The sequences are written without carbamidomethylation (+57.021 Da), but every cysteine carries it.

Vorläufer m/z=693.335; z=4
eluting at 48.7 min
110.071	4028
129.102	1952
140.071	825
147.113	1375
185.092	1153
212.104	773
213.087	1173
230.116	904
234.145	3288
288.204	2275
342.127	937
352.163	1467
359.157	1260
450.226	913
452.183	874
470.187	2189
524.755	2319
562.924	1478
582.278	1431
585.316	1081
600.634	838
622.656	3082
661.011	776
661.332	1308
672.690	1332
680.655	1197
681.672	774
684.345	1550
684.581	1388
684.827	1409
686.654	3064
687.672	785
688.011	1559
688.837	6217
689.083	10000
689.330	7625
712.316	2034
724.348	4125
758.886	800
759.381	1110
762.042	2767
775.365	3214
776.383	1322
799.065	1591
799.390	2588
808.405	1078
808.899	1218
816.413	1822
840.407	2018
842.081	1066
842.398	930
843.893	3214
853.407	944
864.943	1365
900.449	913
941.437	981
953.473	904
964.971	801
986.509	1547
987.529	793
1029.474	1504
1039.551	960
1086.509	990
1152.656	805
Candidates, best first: {"QTEQLIEEIHGLTDDAHKFDSESK": "almost certain, 99%"}
PTMs: none | Chemical formula: C118H184N32O45 | Cleavages seen: 16 of 23 | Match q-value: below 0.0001 | Source protein: Uncharacterized protein (LOC118299030, A0A8D3DIM4) | Precursor neutral mass: 2769.311 Da
Peak assignments: precursor-NH3^4+ 689.083, precursor-NH3^4+ 13C 689.330, precursor-H2O^4+ 688.837, y19^3+ 724.348, immonium H 110.071, y2 234.145, y14^2+ 775.365, y15^2+ 843.893, y18^3+ 686.654, y20^3+ 762.042, y9^2+ 524.755, b4-NH3 470.187, y6 712.316, y7 840.407, y1-H2O 129.102, y18^2+ 1029.474, y15^3+ 562.924, y10^2+ 582.278, y1 147.113, b3 359.157, b2-NH3 213.087, b15-NH3^2+ 853.407, b3-NH3 342.127, y16^2+ 900.449, y4 450.226, b2 230.116, b8-H2O 953.473, y16^3+ 600.634, y17^2+ 964.971, b2-H2O 212.104

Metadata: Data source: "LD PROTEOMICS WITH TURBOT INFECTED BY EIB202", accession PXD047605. Sample origin: Scophthalmus maximus. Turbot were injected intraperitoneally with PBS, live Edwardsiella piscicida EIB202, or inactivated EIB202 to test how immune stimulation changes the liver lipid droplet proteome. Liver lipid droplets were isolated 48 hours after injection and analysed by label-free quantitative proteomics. Sample details: material: liver lipid droplets; time: 48 hours post-injection; treatment: PBS injection (control). The proteins had been digested by trypsin. Instrument: Q Exactive HF; fragmentation: HCD.